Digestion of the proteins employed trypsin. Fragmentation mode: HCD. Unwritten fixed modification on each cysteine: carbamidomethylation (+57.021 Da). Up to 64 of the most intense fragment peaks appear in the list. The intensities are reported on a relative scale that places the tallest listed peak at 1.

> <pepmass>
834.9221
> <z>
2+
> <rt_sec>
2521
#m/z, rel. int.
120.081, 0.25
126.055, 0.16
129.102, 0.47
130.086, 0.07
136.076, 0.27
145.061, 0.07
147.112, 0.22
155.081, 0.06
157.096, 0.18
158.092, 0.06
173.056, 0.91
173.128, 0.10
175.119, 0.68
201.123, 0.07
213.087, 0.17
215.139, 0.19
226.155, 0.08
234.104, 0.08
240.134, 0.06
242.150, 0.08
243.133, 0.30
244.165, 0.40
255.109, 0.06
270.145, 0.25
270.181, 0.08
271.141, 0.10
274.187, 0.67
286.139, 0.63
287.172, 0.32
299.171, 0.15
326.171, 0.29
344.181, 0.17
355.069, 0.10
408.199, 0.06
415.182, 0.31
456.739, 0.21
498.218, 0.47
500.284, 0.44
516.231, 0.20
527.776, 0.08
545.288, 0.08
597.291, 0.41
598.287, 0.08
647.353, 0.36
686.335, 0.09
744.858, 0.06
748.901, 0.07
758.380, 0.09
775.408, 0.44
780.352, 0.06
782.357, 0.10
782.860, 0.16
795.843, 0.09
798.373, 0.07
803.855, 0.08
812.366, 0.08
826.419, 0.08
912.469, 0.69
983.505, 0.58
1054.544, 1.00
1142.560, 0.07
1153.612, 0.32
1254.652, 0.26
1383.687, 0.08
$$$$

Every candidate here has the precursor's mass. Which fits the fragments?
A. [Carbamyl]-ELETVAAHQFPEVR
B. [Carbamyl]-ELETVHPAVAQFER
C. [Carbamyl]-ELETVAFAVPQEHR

Option: A; peptide: [Carbamyl]-ELETVAAHQFPEVR. A count of matched b and y ions gives 19 for A, 11 for B and 13 for C.

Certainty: firm
Explained peaks: 120.081: Imm-F | 145.061: a_1 | 158.092: y_1-NH3 | 173.056: b_1 | 173.128: internal TV-CO | 175.119: y_1 | 201.123: internal TV | 215.139: internal LE-CO | 242.150: internal VAA | 243.133: internal LE | 274.187: y_2 | 286.139: b_2 | 326.171: internal PEV | 344.181: internal LET | 408.199: internal AAHQ | 415.182: b_3 | 456.739: y_7^2 | 498.218: b_4-H2O | 500.284: y_4 | 516.231: b_4 | 527.776: y_9^2 | 597.291: b_5-H2O | 647.353: y_5 | 686.335: b_6 | 748.901: y_13^2 | 758.380: y_6-NH3 | 775.408: y_6 | 826.419: prec-NH3^2 | 912.469: y_7 | 983.505: y_8 | 1054.544: y_9 | 1153.612: y_10 | 1254.652: y_11 | 1383.687: y_12